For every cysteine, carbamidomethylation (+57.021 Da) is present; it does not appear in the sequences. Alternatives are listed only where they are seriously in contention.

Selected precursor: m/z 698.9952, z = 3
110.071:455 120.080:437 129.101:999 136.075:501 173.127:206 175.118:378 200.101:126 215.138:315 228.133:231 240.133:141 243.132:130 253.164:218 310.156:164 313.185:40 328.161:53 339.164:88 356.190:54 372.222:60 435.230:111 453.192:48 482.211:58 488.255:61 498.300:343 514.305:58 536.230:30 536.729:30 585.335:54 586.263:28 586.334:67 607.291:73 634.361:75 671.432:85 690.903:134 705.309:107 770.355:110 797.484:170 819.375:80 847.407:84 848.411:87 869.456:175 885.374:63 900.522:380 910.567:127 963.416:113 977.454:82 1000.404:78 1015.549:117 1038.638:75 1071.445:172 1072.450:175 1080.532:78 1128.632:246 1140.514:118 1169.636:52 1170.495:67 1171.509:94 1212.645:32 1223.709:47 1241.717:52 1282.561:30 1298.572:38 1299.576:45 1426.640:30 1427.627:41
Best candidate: ELAQQVQQVADDYGKCSR
Estimated confidence: 0.99
PTMs: only the fixed ones
Chemical formula: C86H139N27O32S
Monoisotopic mass: 2093.9800 Da
Precursor error: -7.7 ppm
Backbone bonds with an ion: 10 of 17
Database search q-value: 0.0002
From protein: Probable ATP-dependent RNA helicase DDX17 (DDX17, Q92841)
Measured neutral mass: 2093.964 Da
Order not shown by the fragments: E1-L2, A3-V6, G14-S17
Fragment assignments: 136.075 Imm-Y, 175.118 y1, 215.138 a2, 243.132 b2, 313.185 int LAQ, 328.161 int AQQ, 356.190 int QQV, 536.230 y9++, 536.729 y9++ M+1, 607.291 y5, 705.309 y12-NH3++, 770.355 y6, 885.374 y7, 1000.404 y8, 1071.445 y9, 1072.450 y9 M+1, 1170.495 y10, 1171.509 y10 M+1, 1298.572 y11, 1299.576 y11 M+1, 1426.640 y12

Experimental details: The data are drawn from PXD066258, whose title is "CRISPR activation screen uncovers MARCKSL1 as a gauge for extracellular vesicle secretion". The biological material was derived from Homo sapiens. Enzyme: trypsin. Ion dissociation was performed by HCD.